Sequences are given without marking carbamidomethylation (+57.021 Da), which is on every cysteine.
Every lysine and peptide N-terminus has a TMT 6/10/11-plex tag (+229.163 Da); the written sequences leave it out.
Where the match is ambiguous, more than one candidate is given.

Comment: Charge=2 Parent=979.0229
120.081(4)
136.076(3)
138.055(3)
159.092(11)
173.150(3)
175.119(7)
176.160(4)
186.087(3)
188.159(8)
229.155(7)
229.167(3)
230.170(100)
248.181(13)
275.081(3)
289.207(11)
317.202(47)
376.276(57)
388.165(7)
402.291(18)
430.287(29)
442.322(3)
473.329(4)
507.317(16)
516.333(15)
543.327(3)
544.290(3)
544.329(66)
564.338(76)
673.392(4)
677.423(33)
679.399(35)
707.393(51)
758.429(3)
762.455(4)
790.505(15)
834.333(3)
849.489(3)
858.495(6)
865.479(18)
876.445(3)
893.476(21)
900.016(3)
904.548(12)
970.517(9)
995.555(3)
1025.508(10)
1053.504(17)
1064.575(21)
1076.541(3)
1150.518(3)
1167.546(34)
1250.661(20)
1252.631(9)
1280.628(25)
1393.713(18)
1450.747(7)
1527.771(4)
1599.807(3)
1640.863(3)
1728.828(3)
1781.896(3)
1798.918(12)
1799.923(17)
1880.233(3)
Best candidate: SLNYWCNLLGMK (99%)
Chemical formula: C83[13C]8H143N19[15N]2O22S2
Precursor error: -2.8 ppm
Backbone bonds with an ion: 11 of 11
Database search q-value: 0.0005
Protein's organism: Homo sapiens
Peak identities:
y1	376.276
y2	507.317
y3	564.338
y4	677.423
y5	790.505
y6	904.548
y7	1064.575
y8	1250.661
y10	1527.771
y11	1640.863
b1	317.202
b2	430.287
b3	544.329
b4	707.393
b5	893.476
b6	1053.504
b7	1167.546
b8	1280.628
b9	1393.713
b10	1450.747
b5-NH3	876.445
b7-NH3	1150.518
a1	289.207
a2	402.291
a3	516.333
a4	679.399
a5	865.479
a6	1025.508
a8	1252.631
precursor-NH3++	970.517
internal CN	275.081
internal CNL	388.165
imm Y	136.076
imm W	159.092
intact tag	230.170

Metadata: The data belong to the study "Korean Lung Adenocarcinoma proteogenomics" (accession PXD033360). Taxonomy: Homo sapiens. Recorded for this sample: material: lung tissue; clinical group: never-smoker lung adenocarcinoma without EGFR or ALK alteration; extract: tryptic peptides, high-pH reversed-phase fraction, global proteome; fraction: 7. Proteins were cut into peptides with trypsin. Instrument: Q Exactive, HCD.